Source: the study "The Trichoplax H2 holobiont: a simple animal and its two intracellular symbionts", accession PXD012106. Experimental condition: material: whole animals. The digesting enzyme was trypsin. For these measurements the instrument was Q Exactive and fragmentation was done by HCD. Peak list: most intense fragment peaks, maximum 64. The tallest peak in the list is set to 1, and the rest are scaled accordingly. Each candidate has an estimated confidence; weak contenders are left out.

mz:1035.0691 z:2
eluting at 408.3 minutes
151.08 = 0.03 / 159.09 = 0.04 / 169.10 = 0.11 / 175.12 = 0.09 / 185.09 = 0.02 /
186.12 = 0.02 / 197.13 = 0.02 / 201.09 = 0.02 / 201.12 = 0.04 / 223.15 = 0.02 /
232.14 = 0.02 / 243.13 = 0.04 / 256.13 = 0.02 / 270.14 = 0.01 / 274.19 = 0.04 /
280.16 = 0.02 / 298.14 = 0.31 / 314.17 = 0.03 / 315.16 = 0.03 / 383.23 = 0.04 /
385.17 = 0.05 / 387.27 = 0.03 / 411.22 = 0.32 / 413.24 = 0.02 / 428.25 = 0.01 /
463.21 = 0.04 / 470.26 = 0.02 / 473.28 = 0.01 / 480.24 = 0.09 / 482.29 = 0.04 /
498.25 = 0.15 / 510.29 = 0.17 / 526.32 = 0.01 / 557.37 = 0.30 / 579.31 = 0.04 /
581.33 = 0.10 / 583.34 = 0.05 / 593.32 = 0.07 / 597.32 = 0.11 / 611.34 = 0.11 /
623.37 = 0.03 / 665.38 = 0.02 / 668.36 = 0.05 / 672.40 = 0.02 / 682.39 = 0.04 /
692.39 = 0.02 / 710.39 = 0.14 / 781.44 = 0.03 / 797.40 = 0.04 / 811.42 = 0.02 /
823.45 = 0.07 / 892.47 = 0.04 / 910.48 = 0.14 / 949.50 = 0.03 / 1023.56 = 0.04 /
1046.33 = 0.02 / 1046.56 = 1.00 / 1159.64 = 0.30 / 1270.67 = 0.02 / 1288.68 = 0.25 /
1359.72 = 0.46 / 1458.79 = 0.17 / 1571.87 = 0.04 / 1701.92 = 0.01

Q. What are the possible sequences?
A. LSPAELVAEIPNYDGLIVR (very strong, 99%)

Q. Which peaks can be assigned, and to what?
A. 169.10: PA internal, 175.12: y_1, 185.09: SP internal, 201.09: AE internal, 201.12: b_2, 243.13: EL internal, 256.13: SPA internal, 274.19: y_2, 280.16: b_3-H2O, 298.14: PAE internal, 314.17: AEL internal, 385.17: SPAE internal, 387.27: y_3, 411.22: PAEL internal, 413.24: AELV internal, 470.26: a_5, 480.24: b_5-H2O, 498.25: b_5, 510.29: PAELV internal, 557.37: y_5, 581.33: PAELVA internal, 583.34: a_6, 593.32: b_6-H2O, 611.34: b_6, 672.40: y_6, 692.39: b_7-H2O, 781.44: b_8, 892.47: b_9-H2O, 910.48: b_9, 949.50: y_8, 1023.56: b_10, 1046.56: y_9, 1159.64: y_10, 1270.67: y_11-H2O, 1288.68: y_11, 1359.72: y_12, 1458.79: y_13, 1571.87: y_14

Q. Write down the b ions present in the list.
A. b2, b5, b6, b8, b9 and b10.

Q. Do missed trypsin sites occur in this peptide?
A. No.

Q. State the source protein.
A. D-3-phosphoglycerate dehydrogenase (TRIADDRAFT_37449, B3RTC6, Trichoplax adhaerens), residues 34 to 52.

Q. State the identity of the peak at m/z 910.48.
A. m/z 910.48 = b_9; the first 9 residues (LSPAELVAE), charge 1+.